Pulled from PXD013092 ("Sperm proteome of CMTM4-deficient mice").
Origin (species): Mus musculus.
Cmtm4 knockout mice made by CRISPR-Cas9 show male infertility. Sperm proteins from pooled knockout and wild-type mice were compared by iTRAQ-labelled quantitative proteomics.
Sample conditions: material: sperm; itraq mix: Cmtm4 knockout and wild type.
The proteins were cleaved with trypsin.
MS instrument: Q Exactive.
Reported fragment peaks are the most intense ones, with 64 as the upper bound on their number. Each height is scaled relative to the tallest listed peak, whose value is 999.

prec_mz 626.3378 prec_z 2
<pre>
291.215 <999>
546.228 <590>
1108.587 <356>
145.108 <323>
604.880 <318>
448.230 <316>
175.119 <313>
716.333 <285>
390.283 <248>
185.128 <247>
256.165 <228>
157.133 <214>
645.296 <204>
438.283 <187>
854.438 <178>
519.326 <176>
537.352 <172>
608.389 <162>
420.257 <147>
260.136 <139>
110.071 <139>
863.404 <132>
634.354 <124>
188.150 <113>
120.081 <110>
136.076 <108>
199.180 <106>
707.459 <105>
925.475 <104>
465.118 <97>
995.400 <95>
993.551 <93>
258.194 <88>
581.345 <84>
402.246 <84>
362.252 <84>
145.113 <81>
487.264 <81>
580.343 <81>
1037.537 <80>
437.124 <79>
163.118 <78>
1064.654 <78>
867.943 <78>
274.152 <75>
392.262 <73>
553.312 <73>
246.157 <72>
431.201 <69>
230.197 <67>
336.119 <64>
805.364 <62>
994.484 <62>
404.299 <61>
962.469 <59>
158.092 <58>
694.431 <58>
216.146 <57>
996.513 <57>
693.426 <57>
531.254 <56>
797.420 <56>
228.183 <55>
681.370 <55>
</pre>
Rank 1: ALAAAGYDVEK[iTRAQ4plex]
Assignment confidence: very high
Alternatives: n/a
Calculated monoisotopic mass: 1250.6629 Da
Mass error: -1.4 ppm
Matched intensity: 33%
Bonds covered: 9 of 10
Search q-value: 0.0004
Observed mass: 1250.661 Da
Residues the ladder does not order: A1-L2
Annotation: 136.08 [immonium Y]; 145.11 [tag ion]; 157.13 [a2]; 185.13 [b2]; 256.17 [b3]; 291.22 [y1]; 336.12 [internal-GYD]; 402.25 [y2-H2O]; 420.26 [y2]; 519.33 [y3]; 634.35 [y4]; 797.42 [y5]; 854.44 [y6]; 925.48 [y7]; 996.51 [y8]